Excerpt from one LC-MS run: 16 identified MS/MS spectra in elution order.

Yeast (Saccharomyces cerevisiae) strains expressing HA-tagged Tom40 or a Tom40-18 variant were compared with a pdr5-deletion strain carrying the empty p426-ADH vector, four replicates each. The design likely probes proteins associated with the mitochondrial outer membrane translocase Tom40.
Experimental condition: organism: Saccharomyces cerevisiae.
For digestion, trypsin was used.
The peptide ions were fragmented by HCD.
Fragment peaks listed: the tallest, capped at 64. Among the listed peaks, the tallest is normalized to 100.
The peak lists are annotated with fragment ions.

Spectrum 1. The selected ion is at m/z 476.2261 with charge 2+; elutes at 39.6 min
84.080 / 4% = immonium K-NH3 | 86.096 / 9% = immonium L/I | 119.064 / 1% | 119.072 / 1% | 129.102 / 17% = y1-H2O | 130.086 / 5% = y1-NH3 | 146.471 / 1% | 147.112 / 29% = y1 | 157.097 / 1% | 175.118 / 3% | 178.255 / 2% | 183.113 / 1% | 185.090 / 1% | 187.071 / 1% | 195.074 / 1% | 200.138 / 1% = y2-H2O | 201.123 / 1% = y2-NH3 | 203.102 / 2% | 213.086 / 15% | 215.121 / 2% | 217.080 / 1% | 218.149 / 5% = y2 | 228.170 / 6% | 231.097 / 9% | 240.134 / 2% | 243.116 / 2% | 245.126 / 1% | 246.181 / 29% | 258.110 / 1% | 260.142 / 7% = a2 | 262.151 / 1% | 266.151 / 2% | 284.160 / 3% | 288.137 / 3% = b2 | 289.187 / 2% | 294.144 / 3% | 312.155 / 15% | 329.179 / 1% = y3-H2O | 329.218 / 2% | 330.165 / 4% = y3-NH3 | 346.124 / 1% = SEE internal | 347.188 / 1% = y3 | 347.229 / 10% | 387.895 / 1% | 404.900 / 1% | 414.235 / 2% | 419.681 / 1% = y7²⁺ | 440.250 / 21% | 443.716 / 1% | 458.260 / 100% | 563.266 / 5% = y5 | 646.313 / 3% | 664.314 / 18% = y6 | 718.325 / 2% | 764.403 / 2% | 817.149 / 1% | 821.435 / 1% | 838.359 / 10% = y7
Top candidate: LC[+71.0371]TSEEAK (very likely, 90%)
Neutral mass: 950.438 Da

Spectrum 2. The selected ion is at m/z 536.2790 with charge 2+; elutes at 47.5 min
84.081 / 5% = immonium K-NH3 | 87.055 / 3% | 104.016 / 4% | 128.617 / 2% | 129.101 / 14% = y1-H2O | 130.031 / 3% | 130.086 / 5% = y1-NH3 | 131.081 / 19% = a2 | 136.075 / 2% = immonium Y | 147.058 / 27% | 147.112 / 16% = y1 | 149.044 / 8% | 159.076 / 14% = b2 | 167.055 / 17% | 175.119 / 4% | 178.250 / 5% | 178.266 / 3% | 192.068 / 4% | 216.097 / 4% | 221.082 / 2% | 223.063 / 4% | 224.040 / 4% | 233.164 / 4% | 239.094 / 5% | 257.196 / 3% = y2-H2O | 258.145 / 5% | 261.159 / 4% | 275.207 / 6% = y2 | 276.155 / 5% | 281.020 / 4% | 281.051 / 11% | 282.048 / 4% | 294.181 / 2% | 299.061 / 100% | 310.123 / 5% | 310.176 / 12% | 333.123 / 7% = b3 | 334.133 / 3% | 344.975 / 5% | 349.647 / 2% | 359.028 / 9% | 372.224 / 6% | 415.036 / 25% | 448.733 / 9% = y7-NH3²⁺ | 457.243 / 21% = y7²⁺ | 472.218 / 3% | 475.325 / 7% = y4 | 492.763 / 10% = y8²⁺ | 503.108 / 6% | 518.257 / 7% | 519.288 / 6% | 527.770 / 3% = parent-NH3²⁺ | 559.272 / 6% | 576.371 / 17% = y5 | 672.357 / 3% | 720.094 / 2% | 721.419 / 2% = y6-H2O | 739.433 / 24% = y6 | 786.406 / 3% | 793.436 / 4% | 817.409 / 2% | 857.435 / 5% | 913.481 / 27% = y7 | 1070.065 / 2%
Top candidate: SAC[+71.0371]YTSLKK (very likely, 90%)
Neutral mass: 1070.543 Da

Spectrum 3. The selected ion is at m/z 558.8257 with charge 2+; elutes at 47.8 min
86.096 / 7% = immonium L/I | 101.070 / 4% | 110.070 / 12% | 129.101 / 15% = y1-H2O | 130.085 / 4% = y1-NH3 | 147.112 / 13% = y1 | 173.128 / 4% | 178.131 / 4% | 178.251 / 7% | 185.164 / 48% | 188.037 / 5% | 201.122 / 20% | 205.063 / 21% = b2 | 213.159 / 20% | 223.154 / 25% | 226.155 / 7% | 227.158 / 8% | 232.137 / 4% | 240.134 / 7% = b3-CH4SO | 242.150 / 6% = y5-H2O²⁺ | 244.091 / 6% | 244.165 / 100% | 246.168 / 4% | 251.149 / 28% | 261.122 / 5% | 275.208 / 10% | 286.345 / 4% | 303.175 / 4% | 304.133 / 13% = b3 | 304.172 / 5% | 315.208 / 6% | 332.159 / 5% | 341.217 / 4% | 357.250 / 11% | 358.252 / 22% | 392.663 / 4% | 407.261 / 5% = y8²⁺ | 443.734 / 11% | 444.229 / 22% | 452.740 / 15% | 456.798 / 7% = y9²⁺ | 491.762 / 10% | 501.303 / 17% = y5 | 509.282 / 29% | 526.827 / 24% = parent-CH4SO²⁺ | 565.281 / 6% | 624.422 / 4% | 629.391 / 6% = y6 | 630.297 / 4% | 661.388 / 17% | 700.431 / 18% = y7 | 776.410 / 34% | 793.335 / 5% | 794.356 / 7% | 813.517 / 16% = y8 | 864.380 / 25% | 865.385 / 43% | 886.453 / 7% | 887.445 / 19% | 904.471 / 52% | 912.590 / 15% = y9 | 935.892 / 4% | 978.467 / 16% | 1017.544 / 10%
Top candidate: GM(+15.99)VLAKPGTVK (near certain, 99%)
Neutral mass: 1115.637 Da
Order not shown by the fragments: G1-M2, P7-V10

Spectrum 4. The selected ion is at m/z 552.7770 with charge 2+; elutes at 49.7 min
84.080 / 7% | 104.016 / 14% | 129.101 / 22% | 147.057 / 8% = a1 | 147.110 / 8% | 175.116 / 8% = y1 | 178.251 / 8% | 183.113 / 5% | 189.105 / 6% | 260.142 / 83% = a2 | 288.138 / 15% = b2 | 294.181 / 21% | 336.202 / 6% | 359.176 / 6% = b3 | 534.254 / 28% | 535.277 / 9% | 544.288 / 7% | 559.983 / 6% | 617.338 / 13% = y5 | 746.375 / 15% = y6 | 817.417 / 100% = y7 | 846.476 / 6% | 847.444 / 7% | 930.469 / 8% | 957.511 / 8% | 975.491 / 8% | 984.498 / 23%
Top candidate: C[+71.0371]IAENTQVR (very likely, 90%)
Neutral mass: 1103.539 Da

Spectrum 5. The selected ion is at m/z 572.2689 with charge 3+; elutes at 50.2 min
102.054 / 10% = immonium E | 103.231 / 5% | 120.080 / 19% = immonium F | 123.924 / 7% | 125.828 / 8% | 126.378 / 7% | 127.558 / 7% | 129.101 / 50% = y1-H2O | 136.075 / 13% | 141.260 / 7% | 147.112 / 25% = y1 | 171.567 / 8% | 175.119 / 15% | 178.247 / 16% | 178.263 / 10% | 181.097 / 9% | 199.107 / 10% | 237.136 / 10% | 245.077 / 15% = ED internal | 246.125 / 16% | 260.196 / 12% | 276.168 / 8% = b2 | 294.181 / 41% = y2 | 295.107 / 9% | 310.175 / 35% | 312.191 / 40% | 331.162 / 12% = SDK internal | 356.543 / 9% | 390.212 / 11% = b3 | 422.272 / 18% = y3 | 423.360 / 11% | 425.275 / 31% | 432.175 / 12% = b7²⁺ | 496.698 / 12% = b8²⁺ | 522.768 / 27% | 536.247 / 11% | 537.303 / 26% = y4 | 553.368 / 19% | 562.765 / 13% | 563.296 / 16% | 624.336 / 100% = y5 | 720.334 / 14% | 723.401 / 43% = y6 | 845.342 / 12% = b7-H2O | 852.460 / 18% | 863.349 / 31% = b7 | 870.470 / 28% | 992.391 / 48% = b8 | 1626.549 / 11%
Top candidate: FKNEDNDEVSDKFK (near certain, 99%)
Neutral mass: 1713.785 Da
Order not shown by the fragments: F1-K2, E4-D7

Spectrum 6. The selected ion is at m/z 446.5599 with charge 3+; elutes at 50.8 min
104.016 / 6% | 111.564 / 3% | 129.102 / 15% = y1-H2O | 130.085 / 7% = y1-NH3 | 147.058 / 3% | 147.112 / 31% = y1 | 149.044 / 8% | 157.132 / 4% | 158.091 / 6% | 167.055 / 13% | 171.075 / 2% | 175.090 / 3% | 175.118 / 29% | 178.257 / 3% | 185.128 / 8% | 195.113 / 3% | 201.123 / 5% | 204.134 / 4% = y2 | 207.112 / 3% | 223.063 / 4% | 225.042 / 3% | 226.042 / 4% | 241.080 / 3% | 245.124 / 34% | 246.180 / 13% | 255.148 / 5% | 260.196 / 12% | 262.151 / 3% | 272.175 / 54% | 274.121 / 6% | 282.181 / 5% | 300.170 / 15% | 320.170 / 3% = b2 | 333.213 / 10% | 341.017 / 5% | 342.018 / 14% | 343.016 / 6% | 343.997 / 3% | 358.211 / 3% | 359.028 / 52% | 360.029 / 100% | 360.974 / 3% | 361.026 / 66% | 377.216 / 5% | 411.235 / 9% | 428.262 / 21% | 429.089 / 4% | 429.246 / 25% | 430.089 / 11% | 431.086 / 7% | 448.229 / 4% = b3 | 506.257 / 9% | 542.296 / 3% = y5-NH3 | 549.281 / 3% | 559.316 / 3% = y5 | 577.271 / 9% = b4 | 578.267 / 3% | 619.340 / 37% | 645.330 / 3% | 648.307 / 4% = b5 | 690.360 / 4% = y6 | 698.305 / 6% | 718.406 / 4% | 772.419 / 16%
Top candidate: RYQEAMQQVGK (very likely, 90%)
Neutral mass: 1336.658 Da
Order not shown by the fragments: R1-Y2, Q7-V9

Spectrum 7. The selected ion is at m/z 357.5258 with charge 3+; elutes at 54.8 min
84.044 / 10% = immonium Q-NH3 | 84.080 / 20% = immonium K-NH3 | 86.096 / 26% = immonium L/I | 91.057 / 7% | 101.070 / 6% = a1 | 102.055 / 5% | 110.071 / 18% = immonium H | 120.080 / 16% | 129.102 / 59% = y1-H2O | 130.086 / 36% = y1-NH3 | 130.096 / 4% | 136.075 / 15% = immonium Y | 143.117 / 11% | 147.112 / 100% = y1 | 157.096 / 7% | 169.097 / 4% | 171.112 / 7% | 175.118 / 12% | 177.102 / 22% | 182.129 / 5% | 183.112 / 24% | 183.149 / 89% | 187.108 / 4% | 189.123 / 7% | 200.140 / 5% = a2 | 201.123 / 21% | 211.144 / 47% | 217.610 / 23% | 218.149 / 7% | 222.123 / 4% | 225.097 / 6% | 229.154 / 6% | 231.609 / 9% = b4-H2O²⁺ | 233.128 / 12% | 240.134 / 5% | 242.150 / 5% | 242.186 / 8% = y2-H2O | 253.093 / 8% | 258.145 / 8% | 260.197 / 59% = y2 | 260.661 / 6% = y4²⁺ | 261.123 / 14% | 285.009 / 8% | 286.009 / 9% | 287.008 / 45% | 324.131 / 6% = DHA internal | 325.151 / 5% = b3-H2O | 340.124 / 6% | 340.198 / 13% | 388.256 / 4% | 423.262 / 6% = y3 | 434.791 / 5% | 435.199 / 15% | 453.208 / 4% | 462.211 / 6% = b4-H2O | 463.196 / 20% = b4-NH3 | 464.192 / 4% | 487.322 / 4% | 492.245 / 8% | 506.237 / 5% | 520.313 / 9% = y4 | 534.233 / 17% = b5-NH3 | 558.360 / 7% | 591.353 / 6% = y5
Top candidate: QVDHAPYLK (near certain, 99%)
Neutral mass: 1069.556 Da
Order not shown by the fragments: Q1-H4

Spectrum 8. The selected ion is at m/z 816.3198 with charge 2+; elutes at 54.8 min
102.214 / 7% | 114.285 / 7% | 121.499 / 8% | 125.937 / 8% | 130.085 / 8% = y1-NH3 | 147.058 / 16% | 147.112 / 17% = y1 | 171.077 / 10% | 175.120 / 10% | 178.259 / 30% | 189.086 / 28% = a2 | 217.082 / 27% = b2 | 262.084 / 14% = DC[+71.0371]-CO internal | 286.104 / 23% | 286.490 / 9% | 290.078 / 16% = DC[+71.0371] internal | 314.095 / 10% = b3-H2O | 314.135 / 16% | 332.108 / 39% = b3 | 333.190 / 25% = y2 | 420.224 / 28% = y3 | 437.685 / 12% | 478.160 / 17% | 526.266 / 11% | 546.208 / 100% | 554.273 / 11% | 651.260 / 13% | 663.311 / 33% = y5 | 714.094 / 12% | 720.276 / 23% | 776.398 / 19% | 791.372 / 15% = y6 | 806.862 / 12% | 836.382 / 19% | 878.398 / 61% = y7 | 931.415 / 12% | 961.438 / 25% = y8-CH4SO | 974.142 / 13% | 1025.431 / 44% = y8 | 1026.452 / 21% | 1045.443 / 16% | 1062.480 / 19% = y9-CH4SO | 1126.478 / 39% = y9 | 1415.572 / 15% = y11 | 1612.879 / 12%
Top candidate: SEDC[+71.0371]TM[+15.9949]SQNESWK (very likely, 90%)
Neutral mass: 1630.625 Da

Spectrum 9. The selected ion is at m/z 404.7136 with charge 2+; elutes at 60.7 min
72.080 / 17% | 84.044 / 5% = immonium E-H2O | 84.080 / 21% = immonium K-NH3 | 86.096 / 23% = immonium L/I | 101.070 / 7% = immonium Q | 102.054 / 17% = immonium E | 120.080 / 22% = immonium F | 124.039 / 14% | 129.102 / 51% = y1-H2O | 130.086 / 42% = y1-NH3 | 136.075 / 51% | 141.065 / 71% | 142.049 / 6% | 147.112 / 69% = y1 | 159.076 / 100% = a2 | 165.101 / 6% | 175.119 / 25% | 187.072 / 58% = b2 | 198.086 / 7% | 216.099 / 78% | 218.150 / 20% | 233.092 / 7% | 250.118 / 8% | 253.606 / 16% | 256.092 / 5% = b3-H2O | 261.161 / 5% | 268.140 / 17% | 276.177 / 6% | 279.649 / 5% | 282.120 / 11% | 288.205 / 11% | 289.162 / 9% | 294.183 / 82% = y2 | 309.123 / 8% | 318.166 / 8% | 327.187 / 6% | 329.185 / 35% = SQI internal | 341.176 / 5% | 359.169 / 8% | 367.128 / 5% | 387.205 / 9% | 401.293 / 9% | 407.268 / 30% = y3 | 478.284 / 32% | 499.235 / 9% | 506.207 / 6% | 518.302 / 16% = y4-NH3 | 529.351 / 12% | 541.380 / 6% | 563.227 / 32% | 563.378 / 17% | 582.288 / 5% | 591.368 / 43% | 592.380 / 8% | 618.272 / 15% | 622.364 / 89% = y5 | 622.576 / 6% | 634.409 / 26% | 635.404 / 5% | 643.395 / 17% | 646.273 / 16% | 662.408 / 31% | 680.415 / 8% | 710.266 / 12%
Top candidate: GESQIFK (very likely, 90%)
Neutral mass: 807.413 Da
Order not shown by the fragments: G1-E2, S3-Q4

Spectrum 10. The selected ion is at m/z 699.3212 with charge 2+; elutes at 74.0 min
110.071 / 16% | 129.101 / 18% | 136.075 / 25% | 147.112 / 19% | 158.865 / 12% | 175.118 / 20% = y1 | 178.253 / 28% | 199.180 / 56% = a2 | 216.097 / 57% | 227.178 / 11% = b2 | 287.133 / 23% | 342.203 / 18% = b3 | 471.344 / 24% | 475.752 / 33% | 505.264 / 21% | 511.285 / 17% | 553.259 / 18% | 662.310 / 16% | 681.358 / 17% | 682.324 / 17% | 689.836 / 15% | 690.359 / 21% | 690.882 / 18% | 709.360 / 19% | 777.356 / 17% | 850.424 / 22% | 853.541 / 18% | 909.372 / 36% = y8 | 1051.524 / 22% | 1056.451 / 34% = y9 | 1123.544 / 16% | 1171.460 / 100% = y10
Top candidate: IIDFGSSC[+71.0371]EEAR (very likely, 90%)
Neutral mass: 1396.628 Da

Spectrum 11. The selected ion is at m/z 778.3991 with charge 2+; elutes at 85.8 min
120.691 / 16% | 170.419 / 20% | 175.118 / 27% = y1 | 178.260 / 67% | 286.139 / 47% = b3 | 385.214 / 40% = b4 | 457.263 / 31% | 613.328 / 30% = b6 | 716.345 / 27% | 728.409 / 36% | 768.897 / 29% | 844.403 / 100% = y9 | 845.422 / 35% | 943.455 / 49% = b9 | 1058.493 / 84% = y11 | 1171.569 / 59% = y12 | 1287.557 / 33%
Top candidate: GDLVLDVGC[+71.0371]GVGGPAR (very likely, 90%)
Neutral mass: 1554.784 Da

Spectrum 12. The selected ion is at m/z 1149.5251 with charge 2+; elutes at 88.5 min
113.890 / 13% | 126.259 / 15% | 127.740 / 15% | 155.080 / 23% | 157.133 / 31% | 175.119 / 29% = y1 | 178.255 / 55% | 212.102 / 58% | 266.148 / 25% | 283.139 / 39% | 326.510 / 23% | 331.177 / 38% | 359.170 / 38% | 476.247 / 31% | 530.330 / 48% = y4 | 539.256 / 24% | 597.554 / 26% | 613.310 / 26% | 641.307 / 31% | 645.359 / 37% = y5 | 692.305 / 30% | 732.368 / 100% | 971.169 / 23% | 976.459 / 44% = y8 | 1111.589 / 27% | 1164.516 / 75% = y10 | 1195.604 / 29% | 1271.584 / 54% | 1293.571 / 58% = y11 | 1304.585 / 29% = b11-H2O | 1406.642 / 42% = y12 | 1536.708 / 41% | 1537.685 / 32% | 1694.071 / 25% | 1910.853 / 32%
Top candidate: FIQNC[+71.0371]SQIEGMSEDDIELR (very likely, 90%)
Neutral mass: 2297.036 Da

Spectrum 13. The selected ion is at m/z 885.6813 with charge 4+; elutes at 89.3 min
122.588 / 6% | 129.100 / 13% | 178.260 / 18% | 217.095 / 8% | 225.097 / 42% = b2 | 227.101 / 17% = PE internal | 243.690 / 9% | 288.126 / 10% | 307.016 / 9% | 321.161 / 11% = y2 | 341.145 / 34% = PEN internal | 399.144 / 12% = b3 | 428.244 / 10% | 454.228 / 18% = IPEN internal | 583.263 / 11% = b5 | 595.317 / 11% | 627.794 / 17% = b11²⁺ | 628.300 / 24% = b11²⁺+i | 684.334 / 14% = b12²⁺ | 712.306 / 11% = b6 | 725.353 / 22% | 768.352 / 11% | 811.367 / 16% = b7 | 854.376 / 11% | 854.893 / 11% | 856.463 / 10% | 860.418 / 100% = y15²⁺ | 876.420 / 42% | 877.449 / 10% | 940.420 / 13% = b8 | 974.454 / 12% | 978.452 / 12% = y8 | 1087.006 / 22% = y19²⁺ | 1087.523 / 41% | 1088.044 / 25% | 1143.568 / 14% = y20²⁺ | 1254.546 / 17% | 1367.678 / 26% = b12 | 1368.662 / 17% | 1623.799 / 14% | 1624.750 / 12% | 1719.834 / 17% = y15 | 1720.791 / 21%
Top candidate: SHC[+71.0371]IAEVEKDAIPENLPPLTADFAEDKDVC[+71.0371]K (very likely, 90%)
Neutral mass: 3538.696 Da

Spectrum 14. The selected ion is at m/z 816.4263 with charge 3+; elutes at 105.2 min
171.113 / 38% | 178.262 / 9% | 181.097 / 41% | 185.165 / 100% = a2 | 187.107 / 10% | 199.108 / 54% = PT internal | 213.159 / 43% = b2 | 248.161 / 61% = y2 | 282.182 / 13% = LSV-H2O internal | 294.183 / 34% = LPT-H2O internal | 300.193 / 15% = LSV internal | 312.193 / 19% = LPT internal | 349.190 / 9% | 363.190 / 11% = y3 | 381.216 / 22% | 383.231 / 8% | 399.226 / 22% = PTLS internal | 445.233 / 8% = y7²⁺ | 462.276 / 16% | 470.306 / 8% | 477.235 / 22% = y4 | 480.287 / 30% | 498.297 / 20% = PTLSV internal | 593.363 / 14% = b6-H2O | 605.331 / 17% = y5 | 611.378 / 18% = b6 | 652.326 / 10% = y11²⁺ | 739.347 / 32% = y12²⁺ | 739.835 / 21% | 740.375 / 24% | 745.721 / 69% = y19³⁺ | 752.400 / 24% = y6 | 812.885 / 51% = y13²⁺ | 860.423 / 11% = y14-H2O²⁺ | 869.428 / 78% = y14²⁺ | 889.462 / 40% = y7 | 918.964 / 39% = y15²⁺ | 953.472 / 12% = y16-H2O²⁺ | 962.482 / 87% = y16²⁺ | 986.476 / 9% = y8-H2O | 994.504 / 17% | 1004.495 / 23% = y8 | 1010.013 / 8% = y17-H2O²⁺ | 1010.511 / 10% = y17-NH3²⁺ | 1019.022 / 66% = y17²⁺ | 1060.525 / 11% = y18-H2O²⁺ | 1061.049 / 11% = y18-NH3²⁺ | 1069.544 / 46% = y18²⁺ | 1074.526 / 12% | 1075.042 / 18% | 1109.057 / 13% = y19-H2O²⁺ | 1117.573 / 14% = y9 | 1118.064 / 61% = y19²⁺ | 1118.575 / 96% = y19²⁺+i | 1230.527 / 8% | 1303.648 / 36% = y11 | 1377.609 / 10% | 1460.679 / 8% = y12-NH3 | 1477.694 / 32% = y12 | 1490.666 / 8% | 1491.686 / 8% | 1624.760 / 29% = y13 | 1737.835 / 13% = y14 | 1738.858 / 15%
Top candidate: VLPTLSVLFC[+71.0371]GEIDHFKNDTK (very likely, 90%)
Neutral mass: 2446.257 Da

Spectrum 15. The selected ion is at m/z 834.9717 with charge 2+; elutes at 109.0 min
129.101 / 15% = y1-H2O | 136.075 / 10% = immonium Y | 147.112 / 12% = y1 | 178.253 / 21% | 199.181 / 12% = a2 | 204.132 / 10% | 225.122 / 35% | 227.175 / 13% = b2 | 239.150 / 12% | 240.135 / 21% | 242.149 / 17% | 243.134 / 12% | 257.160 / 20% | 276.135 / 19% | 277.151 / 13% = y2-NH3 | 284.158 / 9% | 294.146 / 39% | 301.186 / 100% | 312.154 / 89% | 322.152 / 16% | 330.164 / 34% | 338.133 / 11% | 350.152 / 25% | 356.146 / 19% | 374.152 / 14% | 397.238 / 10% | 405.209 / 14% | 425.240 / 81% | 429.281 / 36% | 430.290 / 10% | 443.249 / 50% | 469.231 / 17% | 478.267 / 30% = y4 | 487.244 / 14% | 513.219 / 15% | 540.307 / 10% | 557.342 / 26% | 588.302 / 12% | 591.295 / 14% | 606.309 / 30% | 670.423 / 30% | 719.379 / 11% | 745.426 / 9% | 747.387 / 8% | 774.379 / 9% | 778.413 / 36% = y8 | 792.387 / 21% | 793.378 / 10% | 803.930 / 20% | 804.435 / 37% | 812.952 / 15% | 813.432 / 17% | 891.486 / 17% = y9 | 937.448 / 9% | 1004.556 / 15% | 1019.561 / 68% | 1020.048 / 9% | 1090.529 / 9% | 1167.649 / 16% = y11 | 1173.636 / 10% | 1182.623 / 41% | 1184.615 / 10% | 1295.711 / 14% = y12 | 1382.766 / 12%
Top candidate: LIFQYLLGATAPSFK (very likely, 90%)
Neutral mass: 1667.929 Da
Order not shown by the fragments: Y5-L6, G8-A11, P12-F14

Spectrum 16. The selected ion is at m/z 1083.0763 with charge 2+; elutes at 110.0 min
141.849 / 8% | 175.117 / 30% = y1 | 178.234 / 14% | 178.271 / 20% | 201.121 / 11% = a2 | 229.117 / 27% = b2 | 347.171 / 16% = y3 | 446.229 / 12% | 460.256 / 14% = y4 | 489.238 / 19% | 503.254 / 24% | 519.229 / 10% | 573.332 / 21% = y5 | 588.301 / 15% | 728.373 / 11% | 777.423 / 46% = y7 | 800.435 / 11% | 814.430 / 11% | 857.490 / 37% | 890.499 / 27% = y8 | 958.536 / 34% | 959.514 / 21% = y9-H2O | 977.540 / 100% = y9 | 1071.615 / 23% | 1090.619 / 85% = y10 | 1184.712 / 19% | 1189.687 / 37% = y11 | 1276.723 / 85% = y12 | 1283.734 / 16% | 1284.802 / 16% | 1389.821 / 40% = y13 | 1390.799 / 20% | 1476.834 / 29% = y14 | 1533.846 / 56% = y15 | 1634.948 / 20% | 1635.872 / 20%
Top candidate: VETNSTGSLSVISLGFLLGDR (near certain, 99%)
Neutral mass: 2164.138 Da
Order not shown by the fragments: V1-E2, T3-T6, G15-F16, G19-D20